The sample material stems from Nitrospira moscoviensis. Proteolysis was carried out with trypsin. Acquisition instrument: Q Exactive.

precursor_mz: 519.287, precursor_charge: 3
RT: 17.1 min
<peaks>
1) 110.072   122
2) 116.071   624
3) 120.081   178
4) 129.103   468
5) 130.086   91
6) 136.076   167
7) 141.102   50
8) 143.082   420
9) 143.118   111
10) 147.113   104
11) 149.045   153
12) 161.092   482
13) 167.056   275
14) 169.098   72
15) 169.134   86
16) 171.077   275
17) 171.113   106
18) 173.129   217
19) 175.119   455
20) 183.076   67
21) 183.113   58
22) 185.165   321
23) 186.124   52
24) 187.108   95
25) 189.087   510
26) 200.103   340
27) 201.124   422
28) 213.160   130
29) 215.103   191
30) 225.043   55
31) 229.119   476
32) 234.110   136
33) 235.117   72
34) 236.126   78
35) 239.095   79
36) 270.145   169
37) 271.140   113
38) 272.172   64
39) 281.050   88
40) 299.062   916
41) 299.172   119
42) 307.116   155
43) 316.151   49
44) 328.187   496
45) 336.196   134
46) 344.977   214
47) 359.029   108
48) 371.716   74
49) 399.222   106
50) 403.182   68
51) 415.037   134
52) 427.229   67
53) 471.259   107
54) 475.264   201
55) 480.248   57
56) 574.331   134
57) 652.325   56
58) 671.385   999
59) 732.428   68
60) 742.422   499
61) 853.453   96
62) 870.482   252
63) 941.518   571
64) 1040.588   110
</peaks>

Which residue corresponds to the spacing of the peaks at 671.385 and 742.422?
The difference is 71.037, which corresponds to alanine (A), residue mass 71.037.

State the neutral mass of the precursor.
The value is 1554.839 Da, the product of (m/z − 1.00728) and 3.

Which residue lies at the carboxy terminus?
Residue: arginine (R).

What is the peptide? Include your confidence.
STVDLVAQAPVGKDR
P(correct): 99%

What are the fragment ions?
ion	m/z
a(2)	161.092
b(2)-18	171.077
y(1)	175.119
b(2)	189.087
b(3)-18	270.145
internal AQA	271.140
internal VAQ	299.172
internal TVD	316.151
internal VDL	328.187
y(6)(2+)	336.196
y(7)(2+)	371.716
internal DLVA	399.222
b(4)	403.182
y(8)-17(2+)	427.229
y(9)(2+)	471.259
y(4)	475.264
y(5)	574.331
y(6)	671.385
y(7)	742.422
y(8)-17	853.453
y(8)	870.482
y(9)	941.518
y(10)	1040.588